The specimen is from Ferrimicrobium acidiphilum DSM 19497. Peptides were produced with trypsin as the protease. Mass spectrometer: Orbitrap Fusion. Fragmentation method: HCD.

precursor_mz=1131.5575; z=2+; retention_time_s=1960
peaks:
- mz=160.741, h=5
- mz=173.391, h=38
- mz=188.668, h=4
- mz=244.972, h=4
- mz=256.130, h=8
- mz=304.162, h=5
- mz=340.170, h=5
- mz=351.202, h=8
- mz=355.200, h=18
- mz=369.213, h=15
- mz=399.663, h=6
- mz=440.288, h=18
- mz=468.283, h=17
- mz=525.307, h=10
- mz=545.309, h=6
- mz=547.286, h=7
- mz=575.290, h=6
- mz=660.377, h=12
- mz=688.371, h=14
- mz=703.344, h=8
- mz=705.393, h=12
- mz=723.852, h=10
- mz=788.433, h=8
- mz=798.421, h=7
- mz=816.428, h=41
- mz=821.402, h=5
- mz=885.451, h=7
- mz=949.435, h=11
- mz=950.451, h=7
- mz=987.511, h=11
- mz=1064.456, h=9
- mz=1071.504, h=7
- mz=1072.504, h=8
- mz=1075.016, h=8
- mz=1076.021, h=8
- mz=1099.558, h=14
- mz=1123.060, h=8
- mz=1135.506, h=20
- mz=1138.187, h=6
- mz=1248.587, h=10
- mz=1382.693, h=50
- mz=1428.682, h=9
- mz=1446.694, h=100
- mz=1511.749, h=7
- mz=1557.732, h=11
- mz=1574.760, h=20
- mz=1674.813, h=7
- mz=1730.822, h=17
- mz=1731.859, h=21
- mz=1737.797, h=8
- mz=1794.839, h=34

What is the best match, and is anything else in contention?
LPSAVGYQPTLADEM[+15.9949]GALQER
Match confidence: very high

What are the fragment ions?
256.130  int PSA
304.162  y2
351.202  b4-H2O
355.200  int PSAV
369.213  b4
440.288  a5
468.283  b5
525.307  b6
545.309  y4
660.377  a7
688.371  b7
723.852  y13²⁺
788.433  a8
798.421  b8-H2O
816.428  b8
885.451  y8-CH4SO
949.435  y8
1064.456  y9
1071.504  y10-CH4SO
1072.504  y10-CH4SO+i
1075.016  y20²⁺
1099.558  prec-CH4SO²⁺
1123.060  prec-NH3²⁺
1135.506  y10
1248.587  y11
1382.693  y13-CH4SO
1428.682  y13-H2O
1446.694  y13
1557.732  y14-NH3
1574.760  y14
1737.797  y15
1794.839  y16

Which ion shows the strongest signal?
The annotation at m/z 1446.694 is y13, which stands for the last 13 residues (PTLADEMGALQER), charge 1+.

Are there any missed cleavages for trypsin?
Count: 0.

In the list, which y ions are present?
y2, y4, y8, y9, y10, y11, y13, y14, y15, y16 and y20.